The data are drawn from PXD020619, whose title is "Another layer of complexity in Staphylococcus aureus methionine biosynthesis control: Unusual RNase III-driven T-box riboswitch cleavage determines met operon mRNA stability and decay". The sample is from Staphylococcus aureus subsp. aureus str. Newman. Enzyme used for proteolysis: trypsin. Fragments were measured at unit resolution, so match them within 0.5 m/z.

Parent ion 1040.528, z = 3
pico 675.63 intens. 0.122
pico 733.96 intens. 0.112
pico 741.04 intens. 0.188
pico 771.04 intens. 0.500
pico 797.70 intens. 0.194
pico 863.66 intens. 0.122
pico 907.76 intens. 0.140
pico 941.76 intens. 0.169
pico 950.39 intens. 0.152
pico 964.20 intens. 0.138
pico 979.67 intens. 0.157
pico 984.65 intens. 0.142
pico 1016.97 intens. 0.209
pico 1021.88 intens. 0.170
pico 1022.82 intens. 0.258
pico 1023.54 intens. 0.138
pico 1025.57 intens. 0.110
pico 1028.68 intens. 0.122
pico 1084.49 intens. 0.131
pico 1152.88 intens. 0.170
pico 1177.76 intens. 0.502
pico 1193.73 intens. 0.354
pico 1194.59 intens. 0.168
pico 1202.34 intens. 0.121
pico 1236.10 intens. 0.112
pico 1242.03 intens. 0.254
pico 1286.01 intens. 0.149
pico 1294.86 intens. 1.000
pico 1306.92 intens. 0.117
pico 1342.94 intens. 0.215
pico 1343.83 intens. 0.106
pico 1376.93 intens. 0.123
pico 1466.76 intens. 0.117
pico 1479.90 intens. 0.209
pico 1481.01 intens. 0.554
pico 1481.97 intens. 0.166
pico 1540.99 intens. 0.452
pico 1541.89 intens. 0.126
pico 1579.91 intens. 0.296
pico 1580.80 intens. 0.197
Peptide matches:
1. APEAYPHPIYNNVLPHIDVFLENGYTK[+8.0142]: 0.90
Elemental formula: C140[13C]6H211N33[15N]2O41
Calculated mass: 3118.5644 Da
Species: Staphylococcus aureus
Observed mass: 3118.562 Da
Peak identities: 979.67: y8, 1193.73: y10 +DV, 1306.92: y11 +I, 1540.99: y13 +PH, 771.04: y13²⁺, 1177.76: y20²⁺, 1294.86: y22²⁺ +PH, 941.76: y24³⁺ +AY, 1466.76: b13, 733.96: b13²⁺, 1579.91: b14 +L, 907.76: b16²⁺ +PH, 964.20: b17²⁺ +I, 1021.88: b18²⁺ +D, 1286.01: y22-H2O²⁺, 863.66: b8 or y22³⁺, 1194.59: y10 isotope, 1541.89: y13 isotope, 1580.80: b14 isotope